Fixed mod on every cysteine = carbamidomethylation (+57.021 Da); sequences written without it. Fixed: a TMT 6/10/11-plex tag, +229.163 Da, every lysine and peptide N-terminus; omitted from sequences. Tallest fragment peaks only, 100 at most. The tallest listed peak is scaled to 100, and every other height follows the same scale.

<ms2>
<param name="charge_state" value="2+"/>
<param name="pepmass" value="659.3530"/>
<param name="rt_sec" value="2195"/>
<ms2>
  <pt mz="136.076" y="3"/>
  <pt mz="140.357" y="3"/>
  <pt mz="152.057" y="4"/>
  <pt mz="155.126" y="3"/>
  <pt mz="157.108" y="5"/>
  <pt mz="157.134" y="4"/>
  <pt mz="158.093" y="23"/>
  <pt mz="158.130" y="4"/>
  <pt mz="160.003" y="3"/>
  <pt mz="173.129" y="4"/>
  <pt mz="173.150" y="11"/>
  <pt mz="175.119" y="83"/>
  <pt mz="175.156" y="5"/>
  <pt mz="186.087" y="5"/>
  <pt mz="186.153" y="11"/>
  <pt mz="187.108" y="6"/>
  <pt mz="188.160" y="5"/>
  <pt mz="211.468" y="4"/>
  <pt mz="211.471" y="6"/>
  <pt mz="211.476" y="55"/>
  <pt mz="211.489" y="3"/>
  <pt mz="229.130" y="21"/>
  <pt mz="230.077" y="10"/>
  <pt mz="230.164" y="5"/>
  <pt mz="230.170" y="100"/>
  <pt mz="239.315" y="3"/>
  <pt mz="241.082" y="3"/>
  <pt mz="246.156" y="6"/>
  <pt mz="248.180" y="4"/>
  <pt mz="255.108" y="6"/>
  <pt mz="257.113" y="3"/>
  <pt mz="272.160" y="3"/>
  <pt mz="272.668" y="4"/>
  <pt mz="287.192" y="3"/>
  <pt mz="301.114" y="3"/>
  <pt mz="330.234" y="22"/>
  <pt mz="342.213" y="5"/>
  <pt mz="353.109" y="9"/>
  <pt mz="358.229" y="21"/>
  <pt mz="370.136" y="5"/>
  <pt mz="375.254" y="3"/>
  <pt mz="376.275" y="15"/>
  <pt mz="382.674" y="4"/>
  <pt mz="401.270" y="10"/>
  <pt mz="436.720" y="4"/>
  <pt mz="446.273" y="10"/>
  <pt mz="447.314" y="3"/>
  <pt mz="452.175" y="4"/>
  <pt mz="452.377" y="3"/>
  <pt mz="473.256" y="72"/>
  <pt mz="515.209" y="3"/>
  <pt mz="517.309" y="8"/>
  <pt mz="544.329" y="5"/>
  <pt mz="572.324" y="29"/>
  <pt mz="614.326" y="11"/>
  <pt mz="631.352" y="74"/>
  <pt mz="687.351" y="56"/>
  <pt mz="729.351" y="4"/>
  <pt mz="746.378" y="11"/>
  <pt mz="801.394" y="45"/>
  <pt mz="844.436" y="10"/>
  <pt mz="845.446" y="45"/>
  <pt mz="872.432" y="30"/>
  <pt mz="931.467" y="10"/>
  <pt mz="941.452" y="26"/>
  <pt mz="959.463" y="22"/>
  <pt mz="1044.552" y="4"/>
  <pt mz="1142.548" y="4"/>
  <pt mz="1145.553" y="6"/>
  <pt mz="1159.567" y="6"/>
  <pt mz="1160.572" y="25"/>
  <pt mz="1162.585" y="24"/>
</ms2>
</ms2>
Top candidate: QDVDNASLAR
Conf.: very strong
Competing matches: n/a
Formula: C51[13C]4H93N16[15N]O20
Precursor mass error: +2.1 ppm
Matched intensity: 72%
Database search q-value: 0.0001
Protein: Vimentin (Vim, P20152)
Precursor neutral mass: 1316.691 Da
Order not shown by the fragments: none
Peak assignments: 157.108 is y1-H2O, 158.093 is y1-NH3, 175.119 is y1, 186.087 is internal-NA, 229.130 is y2-NH3, 230.077 is internal-DN, 230.170 is intact tag, 246.156 is y2, 272.160 is internal-ASL, 301.114 is internal-DNA, 330.234 is a1, 342.213 is y3-NH3, 358.229 is b1, 446.273 is y4, 473.256 is b2, 517.309 is y5, 544.329 is a3, 572.324 is b3, 614.326 is y6-NH3, 631.352 is y6, 687.351 is b4, 729.351 is y7-NH3, 746.378 is y7, 801.394 is b5, 844.436 is a6, 845.446 is y8, 872.432 is b6, 931.467 is a7, 941.452 is b7-H2O, 959.463 is b7

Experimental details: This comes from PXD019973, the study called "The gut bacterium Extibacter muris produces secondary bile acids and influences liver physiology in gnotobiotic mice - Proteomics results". Organism of origin: Mus musculus. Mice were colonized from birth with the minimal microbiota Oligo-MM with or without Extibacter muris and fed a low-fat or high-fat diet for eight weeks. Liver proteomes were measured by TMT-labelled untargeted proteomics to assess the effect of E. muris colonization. Sample details: material: liver. The peptides come from proteins digested with trypsin. The instrument was Q Exactive HF.